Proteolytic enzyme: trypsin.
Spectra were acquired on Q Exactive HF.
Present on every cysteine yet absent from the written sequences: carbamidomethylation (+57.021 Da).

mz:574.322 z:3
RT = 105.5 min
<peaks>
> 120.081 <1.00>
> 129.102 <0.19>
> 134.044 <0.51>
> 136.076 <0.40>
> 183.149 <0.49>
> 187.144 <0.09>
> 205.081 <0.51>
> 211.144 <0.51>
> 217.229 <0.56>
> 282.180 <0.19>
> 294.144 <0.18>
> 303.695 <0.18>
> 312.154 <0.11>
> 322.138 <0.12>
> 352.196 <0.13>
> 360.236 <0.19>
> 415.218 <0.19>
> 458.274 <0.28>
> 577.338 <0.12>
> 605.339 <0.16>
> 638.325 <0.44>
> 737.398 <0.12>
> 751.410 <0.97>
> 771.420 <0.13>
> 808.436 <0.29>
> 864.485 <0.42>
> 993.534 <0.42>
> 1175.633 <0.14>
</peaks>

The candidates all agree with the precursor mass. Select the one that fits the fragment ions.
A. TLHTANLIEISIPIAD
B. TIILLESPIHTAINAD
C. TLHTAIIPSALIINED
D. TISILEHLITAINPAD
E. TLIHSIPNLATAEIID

TLHTANLIEISIPIAD, candidate A.

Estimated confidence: confident, 99%
Annotated peaks:
mz,ion
134.044,y1
183.149,int(IP-28)
187.144,a2
205.081,y2
211.144,int(IP)
282.180,int(PIA)
352.196,b3
415.218,y4
638.325,b6
751.410,b7
864.485,b8
993.534,b9
1175.633,b11-18